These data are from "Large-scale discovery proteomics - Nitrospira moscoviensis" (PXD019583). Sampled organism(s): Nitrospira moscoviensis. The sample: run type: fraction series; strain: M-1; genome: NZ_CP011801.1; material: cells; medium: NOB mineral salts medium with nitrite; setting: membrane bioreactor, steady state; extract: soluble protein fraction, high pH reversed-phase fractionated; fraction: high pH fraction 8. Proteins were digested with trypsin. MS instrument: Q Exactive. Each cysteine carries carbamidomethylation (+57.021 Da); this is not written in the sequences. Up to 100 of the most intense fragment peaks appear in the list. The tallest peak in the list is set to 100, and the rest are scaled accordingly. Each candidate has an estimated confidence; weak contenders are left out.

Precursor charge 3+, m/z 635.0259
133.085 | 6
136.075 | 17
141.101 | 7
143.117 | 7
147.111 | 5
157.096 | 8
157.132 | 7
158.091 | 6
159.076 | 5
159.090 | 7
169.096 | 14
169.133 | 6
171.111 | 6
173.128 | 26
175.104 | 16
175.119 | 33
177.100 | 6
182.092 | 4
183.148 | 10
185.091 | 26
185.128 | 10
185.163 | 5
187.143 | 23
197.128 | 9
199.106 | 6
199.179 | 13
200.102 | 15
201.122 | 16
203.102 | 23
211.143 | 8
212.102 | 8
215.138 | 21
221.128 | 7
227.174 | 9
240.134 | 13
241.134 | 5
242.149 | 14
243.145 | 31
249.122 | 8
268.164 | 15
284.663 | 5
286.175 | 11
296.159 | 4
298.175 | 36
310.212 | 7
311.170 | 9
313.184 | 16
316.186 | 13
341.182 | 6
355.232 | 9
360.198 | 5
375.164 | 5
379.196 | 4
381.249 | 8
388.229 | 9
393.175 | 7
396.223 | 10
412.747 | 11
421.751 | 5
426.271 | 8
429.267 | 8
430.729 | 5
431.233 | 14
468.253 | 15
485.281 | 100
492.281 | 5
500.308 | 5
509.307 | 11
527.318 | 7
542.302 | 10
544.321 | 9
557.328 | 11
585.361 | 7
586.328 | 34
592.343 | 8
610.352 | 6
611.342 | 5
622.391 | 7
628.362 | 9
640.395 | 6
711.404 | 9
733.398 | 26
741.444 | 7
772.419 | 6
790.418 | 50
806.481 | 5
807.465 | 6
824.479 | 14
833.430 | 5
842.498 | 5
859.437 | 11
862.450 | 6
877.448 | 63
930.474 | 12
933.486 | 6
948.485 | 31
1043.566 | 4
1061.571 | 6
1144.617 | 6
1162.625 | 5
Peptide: TTLLQAITLASGFTPAAAR
Reliability: confident, 99%
PTMs: none; Chemical formula: C85H143N23O26; Precursor error: -0.8 ppm; Intensity explained: 71%; Bonds covered: 15 of 18; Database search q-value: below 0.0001; Neutral mass: 1902.056 Da; Residues whose order the peaks leave open: none
Ion assignments: y1 (175.119), y4 (388.229), y5 (485.281), y5(2+) (243.145), y6 (586.328), y7 (733.398), y8 (790.418), y9 (877.448), y10 (948.485), y11 (1061.571), y12 (1162.625), b2 (203.102), b3 (316.186), b4 (429.267), b5 (557.328), b6 (628.362), b7 (741.444), b8 (842.498), y1-17 (158.091), y5-17 (468.253), y6-18(2+) (284.663), y9-18 (859.437), y10-18 (930.474), y11-18 (1043.566), y12-18 (1144.617), b2-18 (185.091), b3-18 (298.175), b6-18 (610.352), b6-17 (611.342), b8-18 (824.479), internal PA-28 (141.101), internal AI-28 (157.132), internal AS (159.076), internal PA (169.096), internal TP-28 (171.111), internal AI (185.128), internal TL-28 (187.143), internal TL-18 (197.128), internal TP (199.106), internal LL-28 (199.179), internal QA (200.102), internal TL (215.138), internal FT-28 (221.128), internal LL (227.174), internal PAA (240.134), internal LQ (242.149), internal FT (249.122), internal AIT-18 (268.164), internal AIT (286.175), internal PAAA (311.170), internal LQA (313.184), internal TPAA (341.182), internal LLQ (355.232), internal SGFT (393.175), internal LLQA (426.271)